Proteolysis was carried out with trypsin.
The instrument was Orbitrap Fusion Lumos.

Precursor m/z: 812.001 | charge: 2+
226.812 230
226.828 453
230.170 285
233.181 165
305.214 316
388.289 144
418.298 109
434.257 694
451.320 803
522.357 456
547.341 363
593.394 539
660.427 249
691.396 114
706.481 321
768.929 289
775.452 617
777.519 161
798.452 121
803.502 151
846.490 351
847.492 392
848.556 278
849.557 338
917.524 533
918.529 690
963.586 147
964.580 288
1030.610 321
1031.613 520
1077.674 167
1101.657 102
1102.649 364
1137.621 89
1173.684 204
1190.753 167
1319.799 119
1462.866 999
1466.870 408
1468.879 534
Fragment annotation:
m/z 305.214: intact tag
m/z 434.257: b1
m/z 451.320: y1
m/z 522.357: y2
m/z 547.341: b2
m/z 593.394: y3
m/z 660.427: b3
m/z 706.481: y4
m/z 775.452: b4
m/z 777.519: y5
m/z 846.490: b5
m/z 848.556: y6
m/z 917.524: b6
m/z 963.586: y7
m/z 1030.610: b7
m/z 1101.657: b8
Peptide: [TMTpro]-ELLDAAIAAK[TMTpro]
Posterior probability: 99%
Runners-up: nothing close
Elemental formula: C61[13C]14H129N13[15N]4O21; Matched intensity: 46%; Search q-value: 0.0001; Precursor neutral mass: 1621.987 Da